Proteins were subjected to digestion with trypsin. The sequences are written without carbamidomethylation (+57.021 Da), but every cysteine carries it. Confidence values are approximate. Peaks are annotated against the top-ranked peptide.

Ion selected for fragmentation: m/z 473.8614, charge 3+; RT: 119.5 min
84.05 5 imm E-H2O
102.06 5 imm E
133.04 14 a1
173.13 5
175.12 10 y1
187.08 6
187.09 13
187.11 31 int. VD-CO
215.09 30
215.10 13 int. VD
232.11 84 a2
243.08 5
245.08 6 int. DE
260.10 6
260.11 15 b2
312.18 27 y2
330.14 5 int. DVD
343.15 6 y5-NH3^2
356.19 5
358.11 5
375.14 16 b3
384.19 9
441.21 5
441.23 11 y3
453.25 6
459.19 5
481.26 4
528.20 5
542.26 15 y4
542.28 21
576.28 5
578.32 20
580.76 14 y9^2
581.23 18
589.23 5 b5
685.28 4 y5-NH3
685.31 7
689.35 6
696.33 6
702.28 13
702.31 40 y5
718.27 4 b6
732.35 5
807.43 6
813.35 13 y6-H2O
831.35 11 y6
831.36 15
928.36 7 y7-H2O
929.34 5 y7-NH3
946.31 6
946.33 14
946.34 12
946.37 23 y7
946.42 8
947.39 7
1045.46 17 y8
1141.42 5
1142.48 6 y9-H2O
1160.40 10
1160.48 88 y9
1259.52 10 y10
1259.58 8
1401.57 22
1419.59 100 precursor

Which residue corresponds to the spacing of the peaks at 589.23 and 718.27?
The gap equals 129.04 and corresponds to glutamate (E), which has a residue mass of 129.04.

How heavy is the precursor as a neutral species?
1418.562 Da, from (m/z − 1.00728) × 3.

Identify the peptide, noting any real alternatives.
{"CVDVDECTEHR": "99%"}

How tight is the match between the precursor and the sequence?
A theoretical m/z of 473.8591 puts the error at +4.9 ppm.

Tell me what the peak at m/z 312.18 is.
Assignment for m/z 312.18: y2, i.e. the last 2 residues (HR), charge 1+.

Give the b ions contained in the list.
b2, b3, b5 and b6.

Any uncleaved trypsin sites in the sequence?
No missed sites.